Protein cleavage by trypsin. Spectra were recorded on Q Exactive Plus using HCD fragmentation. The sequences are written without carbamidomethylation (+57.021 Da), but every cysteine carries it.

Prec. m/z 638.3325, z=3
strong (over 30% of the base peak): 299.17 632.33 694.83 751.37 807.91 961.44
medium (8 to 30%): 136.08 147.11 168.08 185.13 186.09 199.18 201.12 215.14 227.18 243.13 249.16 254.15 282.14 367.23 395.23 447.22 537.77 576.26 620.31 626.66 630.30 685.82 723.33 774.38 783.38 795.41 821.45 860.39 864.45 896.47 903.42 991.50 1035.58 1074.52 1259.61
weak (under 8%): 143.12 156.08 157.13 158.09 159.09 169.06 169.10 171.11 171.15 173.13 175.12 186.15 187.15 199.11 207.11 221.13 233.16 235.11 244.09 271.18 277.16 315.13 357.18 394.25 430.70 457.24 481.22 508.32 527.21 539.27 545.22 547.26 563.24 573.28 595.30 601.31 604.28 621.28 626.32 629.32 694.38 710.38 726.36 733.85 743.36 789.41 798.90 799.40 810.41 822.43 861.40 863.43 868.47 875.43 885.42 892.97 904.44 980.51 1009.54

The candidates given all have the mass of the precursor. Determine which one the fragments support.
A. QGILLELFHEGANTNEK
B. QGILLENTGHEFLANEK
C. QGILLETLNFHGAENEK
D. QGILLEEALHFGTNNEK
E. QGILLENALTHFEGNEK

Option E.

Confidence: 0.99
Fragment ions: int(GI-CO) (143.12), y1 (147.11), int(AL-CO) (157.13), a2 (158.09), b2-H2O (168.08), b2-NH3 (169.06), int(GI) (171.11), int(AL) (185.13), b2 (186.09), int(LT-CO) (187.15), int(IL-CO) (199.18), int(LT) (215.14), int(IL) (227.18), int(LE) (243.13), int(EN) (244.09), a3 (271.18), b3-NH3 (282.14), b3 (299.17), int(ENA) (315.13), int(LEN) (357.18), b4-H2O (394.25), b4-NH3 (395.23), y7 2+ (430.70), y4 (447.22), y8 2+ (481.22), b5-NH3 (508.32), y9 2+ (537.77), y10 2+ (573.28), y5 (576.26), y11 2+ (630.30), parent-H2O 3+ (632.33), y12-H2O 2+ (685.82), y12 2+ (694.83), y6 (723.33), y13 2+ (751.37), y14-H2O 2+ (798.90), y14-NH3 2+ (799.40), y14 2+ (807.91), b15-H2O 2+ (810.41), b8-H2O (821.45), b8-NH3 (822.43), y7 (860.39), y15 2+ (864.45), b16-NH3 2+ (875.43), y16 2+ (892.97), y8 (961.44), b10-H2O (1035.58), y9 (1074.52), y11 (1259.61)